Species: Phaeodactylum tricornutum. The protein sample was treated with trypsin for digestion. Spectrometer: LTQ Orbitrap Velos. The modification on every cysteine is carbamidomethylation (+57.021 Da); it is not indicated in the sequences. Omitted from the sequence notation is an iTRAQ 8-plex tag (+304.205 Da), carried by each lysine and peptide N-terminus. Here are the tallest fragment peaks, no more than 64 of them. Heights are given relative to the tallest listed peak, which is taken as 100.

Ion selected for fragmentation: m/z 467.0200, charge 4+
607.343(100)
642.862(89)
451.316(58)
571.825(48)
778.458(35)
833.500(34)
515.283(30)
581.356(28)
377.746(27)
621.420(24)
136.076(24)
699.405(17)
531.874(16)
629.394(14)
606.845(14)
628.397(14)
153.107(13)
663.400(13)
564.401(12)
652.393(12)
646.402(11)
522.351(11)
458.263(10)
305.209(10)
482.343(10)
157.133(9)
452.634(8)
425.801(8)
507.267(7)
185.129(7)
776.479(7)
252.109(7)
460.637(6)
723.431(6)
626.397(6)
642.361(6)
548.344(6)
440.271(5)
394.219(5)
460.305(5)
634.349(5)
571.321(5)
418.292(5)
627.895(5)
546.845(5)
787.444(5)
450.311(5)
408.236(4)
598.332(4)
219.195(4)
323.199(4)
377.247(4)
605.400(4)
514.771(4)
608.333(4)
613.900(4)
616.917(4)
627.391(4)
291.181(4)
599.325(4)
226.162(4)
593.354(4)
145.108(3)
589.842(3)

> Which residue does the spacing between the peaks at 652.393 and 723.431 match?
They sit 71.038 apart, and that matches alanine (A) (residue mass 71.037).

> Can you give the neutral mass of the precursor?
In daltons, 1864.051, from (m/z − 1.00728) × 4.

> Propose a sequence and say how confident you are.
YLAALNHPETK
How sure: very strong
Other candidates: none found

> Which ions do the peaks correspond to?
136.08 (imm Y), 157.13 (int. LA-CO), 185.13 (int. LA), 226.16 (y1^2), 252.11 (int. NH), 305.21 (whole tag), 451.32 (y1), 458.26 (y5^2), 515.28 (y6^2), 571.83 (y7^2), 581.36 (b2), 598.33 (y8-H2O^2), 607.34 (y8^2), 634.35 (y9-NH3^2), 642.86 (y9^2), 652.39 (b3), 663.40 (y3-H2O), 699.41 (y10^2), 723.43 (b4), 778.46 (y4)

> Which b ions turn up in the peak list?
b2, b3 and b4.